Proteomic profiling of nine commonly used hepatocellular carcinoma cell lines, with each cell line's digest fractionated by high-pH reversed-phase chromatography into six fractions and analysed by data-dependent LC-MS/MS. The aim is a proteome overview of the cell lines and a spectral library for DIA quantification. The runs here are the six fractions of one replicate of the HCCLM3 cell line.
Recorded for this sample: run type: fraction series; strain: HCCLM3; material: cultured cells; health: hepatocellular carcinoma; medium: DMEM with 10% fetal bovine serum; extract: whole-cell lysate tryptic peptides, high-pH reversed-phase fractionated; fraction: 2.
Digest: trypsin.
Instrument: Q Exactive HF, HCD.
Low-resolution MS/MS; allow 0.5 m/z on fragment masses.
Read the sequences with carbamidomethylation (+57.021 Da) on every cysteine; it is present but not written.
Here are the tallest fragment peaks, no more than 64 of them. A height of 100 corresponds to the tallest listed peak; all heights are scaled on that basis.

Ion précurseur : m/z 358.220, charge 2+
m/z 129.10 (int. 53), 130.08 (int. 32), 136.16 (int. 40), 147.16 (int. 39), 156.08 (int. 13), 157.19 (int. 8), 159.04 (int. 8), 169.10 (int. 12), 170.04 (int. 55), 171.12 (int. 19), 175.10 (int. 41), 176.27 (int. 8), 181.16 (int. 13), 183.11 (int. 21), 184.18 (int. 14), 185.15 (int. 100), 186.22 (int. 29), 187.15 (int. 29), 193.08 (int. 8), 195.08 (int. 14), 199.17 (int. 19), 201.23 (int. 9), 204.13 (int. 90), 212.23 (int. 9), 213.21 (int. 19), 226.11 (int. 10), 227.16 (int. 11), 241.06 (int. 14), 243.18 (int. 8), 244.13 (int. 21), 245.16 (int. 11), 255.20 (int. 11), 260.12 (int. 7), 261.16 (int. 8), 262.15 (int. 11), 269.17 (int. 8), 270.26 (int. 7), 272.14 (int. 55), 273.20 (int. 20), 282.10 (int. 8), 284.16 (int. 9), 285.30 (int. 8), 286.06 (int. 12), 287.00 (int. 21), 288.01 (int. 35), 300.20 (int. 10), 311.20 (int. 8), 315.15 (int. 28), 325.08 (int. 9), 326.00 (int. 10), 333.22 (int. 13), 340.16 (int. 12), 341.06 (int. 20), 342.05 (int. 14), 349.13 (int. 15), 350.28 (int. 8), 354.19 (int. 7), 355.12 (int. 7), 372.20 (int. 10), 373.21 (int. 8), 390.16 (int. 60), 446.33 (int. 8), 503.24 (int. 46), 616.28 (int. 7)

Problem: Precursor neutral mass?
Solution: 714.425 Da; that is (m/z − 1.00728) times 2.

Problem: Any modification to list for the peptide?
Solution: No modifications to list.

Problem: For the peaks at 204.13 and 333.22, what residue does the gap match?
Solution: Spacing 129.09 -> glutamate (E), residue mass 129.04.

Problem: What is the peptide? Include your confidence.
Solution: VILGEGK - 98%

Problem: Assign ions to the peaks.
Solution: 185.15 a2 | 204.13 y2 | 390.16 y4 | 129.10 y1-H2O | 503.24 y5 | 147.16 y1 | 315.15 y3-H2O | 213.21 b2 | 349.13 p-H2O++ | 195.08 b2-H2O | 333.22 y3 | 372.20 y4-H2O | 243.18 y5-H2O++ | 616.28 y6

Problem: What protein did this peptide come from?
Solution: Caspase-8 (CASP8, Q14790), residues 150 to 156.

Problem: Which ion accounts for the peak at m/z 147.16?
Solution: The peak at m/z 147.16 is y1: the last residue (K), charge 1+.